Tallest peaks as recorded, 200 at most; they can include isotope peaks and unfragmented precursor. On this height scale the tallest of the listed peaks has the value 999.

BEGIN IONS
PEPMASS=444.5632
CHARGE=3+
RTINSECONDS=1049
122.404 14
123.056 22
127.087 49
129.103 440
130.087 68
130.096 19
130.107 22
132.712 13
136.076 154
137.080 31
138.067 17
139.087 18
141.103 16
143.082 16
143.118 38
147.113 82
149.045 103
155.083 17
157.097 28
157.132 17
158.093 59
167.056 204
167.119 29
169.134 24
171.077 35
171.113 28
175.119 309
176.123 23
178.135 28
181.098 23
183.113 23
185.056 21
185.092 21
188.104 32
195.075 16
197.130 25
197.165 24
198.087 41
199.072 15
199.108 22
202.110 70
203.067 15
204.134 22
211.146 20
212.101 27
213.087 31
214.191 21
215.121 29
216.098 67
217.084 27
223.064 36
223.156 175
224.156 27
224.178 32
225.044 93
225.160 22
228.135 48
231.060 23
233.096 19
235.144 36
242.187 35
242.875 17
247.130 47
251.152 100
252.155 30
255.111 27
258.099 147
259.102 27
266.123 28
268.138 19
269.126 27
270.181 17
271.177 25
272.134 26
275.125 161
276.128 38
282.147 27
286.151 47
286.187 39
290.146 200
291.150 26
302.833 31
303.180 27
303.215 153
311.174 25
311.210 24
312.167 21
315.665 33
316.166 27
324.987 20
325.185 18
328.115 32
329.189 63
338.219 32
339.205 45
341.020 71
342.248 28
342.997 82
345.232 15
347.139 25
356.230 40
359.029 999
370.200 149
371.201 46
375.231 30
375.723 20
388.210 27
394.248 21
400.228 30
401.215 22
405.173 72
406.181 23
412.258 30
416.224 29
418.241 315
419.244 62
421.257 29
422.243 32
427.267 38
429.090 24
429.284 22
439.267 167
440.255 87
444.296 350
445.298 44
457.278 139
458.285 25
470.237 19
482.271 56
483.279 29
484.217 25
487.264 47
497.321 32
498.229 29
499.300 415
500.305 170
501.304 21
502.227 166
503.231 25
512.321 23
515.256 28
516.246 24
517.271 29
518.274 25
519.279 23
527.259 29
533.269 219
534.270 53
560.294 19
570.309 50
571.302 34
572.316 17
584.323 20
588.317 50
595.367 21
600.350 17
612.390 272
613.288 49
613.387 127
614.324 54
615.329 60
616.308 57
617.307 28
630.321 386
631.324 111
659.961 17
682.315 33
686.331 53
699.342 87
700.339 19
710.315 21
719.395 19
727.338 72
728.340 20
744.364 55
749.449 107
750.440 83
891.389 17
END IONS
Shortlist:
1) KLNTMNPDDRK (near certain, 99%)
PTMs: none
Formula: C54H94N18O19S
Calculated mass: 1330.6663 Da
Precursor error: +1.1 ppm
Cleavages seen: 9 of 10
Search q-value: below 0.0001
Neutral mass: 1330.668 Da
Order taken from the database: K1-L2
Explained peaks: 147.11 y1, 303.22 y2, 418.24 y3, 533.27 y4, 630.32 y5, 315.67 y5^2, 744.36 y6, 242.19 b2, 356.23 b3, 457.28 b4, 588.32 b5, 129.10 y1-H2O, 130.09 y1-NH3, 286.19 y2-NH3, 400.23 y3-H2O, 401.22 y3-NH3, 515.26 y4-H2O, 516.25 y4-NH3, 727.34 y6-NH3, 224.18 b2-H2O, 338.22 b3-H2O, 339.21 b3-NH3, 439.27 b4-H2O, 440.26 b4-NH3, 570.31 b5-H2O, 286.15 b5-NH3^2, 214.19 a2, 429.28 a4, 328.12 int. PDD, 347.14 int. NTM, 484.22 int. PDDR, 130.11 y1-H2O 13C, 316.17 y5^2 13C, 419.24 y3 13C, 458.29 b4 13C, 534.27 y4 13C, 631.32 y5 13C, 728.34 y6-NH3 13C

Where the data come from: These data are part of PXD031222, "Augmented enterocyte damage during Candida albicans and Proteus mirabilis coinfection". Species in the dataset: Candida albicans and Proteus mirabilis HI4320. Conditions of this sample: strain: HI4320; medium: KBM cell culture medium; treatment: none (unconditioned medium); time: 5 h. The peptides result from digestion with trypsin. These spectra were measured on Q Exactive HF.